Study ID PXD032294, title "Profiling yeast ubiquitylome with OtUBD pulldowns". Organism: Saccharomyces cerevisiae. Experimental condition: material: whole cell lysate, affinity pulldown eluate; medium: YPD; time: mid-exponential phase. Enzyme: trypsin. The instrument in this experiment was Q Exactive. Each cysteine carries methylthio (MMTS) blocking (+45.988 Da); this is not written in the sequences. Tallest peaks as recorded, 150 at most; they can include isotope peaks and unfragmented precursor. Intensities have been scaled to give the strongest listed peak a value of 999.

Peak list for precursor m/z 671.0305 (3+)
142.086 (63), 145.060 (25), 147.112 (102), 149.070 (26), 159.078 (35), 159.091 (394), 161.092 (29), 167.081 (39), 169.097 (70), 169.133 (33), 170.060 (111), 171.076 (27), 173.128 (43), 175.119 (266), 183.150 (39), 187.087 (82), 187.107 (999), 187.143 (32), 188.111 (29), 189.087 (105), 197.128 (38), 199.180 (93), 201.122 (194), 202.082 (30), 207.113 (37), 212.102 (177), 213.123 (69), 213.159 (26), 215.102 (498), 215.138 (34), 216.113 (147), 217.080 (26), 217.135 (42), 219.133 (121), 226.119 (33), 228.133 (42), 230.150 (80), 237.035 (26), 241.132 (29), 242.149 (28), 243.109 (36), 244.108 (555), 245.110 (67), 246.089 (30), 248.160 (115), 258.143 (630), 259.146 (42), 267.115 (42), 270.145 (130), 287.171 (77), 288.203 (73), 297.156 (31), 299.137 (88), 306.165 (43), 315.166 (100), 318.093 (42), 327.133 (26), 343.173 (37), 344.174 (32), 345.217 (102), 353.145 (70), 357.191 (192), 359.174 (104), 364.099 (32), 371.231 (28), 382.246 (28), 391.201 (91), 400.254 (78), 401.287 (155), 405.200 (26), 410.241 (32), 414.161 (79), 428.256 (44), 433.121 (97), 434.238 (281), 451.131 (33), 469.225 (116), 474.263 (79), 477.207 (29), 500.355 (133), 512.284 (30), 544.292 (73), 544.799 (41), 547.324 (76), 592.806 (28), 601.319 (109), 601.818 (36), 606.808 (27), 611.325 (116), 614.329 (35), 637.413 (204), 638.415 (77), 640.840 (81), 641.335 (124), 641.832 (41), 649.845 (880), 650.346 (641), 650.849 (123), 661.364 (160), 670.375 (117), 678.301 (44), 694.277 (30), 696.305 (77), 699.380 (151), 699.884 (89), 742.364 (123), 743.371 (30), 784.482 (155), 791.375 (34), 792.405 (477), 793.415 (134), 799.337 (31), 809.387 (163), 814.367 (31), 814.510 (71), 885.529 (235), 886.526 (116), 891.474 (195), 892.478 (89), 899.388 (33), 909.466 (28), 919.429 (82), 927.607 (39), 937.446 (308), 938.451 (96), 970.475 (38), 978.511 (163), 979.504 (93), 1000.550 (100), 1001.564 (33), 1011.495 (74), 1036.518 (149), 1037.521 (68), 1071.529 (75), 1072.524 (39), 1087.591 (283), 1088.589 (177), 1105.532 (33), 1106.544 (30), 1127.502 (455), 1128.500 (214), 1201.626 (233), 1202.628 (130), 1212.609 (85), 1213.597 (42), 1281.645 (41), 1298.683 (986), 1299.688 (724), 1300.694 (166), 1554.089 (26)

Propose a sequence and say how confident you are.
SGLLGWVPNSDTFHVLIR - 95%

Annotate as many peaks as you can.
145.060 is b2, 159.091 is immonium W, 169.133 is int(VP-CO), 175.119 is y1, 189.087 is int(DT-CO), 197.128 is int(VP), 202.082 is int(NS), 212.102 is int(PN), 213.159 is int(VL), 216.113 is int(GW-CO), 217.080 is int(DT), 230.150 is a3, 244.108 is int(GW), 245.110 is int(GW) 13C, 258.143 is b3, 259.146 is b3 13C, 288.203 is y2, 357.191 is int(LGW), 371.231 is b4, 401.287 is y3, 410.241 is b5-H2O, 414.161 is int(PNSD), 500.355 is y4, 544.292 is y9++, 544.799 is y9++ 13C, 592.806 is y10-NH3++, 601.319 is y10++, 601.818 is y10++ 13C, 614.329 is b6, 637.413 is y5, 638.415 is y5 13C, 640.840 is y11-H2O++, 641.335 is y11-NH3++, 641.832 is y11-NH3++ 13C, 649.845 is y11++, 650.346 is y11++ 13C, 650.849 is y11++ 13C2, 699.380 is y12++, 699.884 is y12++ 13C, 784.482 is y6, 885.529 is y7, 886.526 is y7 13C, 1000.550 is y8, 1087.591 is y9, 1088.589 is y9 13C, 1201.626 is y10, 1202.628 is y10 13C, 1281.645 is y11-NH3, 1298.683 is y11, 1299.688 is y11 13C, 1300.694 is y11 13C2
Likely also present: WMYYELSHYHYNSFDQLTDIMHEIGR (5+, m/z 670.51): 474.263 is y4, 611.325 is y5, 742.364 is y6, 970.475 is y8, 1071.529 is y9